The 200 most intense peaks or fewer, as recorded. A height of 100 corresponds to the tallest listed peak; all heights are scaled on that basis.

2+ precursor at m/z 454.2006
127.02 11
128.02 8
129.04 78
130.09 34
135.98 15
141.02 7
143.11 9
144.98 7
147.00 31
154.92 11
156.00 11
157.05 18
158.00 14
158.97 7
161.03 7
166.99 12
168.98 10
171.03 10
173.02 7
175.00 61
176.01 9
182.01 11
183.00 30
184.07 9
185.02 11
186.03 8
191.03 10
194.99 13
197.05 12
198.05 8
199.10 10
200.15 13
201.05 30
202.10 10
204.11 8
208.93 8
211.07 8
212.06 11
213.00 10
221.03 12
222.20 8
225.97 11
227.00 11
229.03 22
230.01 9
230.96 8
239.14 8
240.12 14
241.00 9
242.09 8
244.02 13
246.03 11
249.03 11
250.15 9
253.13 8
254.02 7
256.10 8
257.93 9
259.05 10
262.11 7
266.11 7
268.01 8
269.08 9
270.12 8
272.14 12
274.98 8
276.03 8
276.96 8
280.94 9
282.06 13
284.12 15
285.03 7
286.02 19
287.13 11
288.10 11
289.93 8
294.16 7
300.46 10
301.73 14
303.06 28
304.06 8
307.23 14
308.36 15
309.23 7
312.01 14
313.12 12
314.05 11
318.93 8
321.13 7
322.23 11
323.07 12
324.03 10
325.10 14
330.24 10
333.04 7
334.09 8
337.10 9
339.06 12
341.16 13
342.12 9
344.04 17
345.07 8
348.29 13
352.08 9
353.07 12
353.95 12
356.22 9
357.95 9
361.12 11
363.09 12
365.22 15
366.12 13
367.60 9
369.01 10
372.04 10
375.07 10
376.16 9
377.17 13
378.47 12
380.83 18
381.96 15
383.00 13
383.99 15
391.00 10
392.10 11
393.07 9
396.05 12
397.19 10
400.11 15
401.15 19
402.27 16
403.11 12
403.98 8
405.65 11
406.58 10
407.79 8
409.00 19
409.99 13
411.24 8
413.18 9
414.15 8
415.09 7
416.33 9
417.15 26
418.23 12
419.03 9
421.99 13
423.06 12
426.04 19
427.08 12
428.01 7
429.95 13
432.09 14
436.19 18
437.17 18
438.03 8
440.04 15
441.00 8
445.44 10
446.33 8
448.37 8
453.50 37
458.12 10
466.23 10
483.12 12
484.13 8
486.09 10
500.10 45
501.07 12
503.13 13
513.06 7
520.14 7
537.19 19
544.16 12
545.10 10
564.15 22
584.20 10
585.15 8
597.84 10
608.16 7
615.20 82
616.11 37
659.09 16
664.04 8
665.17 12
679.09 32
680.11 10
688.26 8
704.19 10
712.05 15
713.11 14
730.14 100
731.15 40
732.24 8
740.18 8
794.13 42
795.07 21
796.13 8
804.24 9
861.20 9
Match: LDDM[Oxidation]NQR
Probability: 0.90
PTMs: oxidation on M4 | Precursor error: +0.1 ppm | Intensity explained: 12% | Bond coverage: 6 of 6 | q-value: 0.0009 | Protein match: Utrophin (UTRN, P46939) | Organism: Homo sapiens | Order not fixed by the main ion series: none
Fragment ions: {"175.00": "y1", "303.06": "y2", "417.15": "y3", "564.15": "y4", "679.09": "y5", "794.13": "y6", "229.03": "b2", "344.04": "b3", "157.05": "y1-H2O", "211.07": "b2-H2O", "201.05": "a2", "680.11": "y5 M+1", "795.07": "y6 M+1"}

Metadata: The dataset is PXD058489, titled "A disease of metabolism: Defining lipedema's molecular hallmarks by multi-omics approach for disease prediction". organism=Homo sapiens. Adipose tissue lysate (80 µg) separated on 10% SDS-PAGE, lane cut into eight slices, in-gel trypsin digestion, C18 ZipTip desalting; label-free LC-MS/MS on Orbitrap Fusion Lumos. Recorded for this sample: run type: fraction series; material: subcutaneous adipose tissue; fraction: gel slice 1. The proteins were cleaved with trypsin. The data come from Orbitrap Fusion Lumos. Low-resolution MS/MS; allow 0.5 m/z on fragment masses.